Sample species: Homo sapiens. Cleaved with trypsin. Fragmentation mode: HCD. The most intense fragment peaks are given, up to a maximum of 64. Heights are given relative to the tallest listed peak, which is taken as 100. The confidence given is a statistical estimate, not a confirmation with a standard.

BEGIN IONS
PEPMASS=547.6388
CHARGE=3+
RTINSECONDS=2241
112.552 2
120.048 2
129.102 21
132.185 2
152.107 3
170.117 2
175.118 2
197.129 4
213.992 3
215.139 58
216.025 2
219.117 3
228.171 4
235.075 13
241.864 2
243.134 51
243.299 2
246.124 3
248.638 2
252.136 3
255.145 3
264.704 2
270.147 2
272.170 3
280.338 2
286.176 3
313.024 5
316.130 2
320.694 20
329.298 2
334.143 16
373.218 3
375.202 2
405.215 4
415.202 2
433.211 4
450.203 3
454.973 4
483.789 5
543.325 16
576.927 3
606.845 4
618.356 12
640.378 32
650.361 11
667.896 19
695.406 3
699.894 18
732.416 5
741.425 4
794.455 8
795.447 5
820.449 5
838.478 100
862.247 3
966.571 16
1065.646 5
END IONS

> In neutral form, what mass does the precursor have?
Evaluating 3 × (m/z − 1.00728) gives 1639.895 Da.

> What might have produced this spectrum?
LEVSM(+15.99)VKPTPGLTPR (very high)

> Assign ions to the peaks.
175.118: y1, 215.139: a2, 228.171: int(VK), 235.075: int(SM(+15.99)), 243.134: b2, 255.145: y2-NH3, 272.170: y2, 316.130: int(VSM(+15.99)-H2O), 320.694: y6^2, 334.143: int(VSM(+15.99)), 373.218: y3, 433.211: int(VSM(+15.99)V), 483.789: y9^2, 543.325: y5, 606.845: y11^2, 618.356: y12-CH4SO^2, 640.378: y6, 650.361: y12^2, 667.896: y13-CH4SO^2, 699.894: y13^2, 741.425: y7, 838.478: y8, 966.571: y9, 1065.646: y10

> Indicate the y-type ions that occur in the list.
y1, y2, y3, y5, y6, y7, y8, y9, y10, y11, y12 and y13.

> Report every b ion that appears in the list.
b2.

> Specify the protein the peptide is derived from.
Borealin (CDCA8, Q53HL2), residues 177 to 191.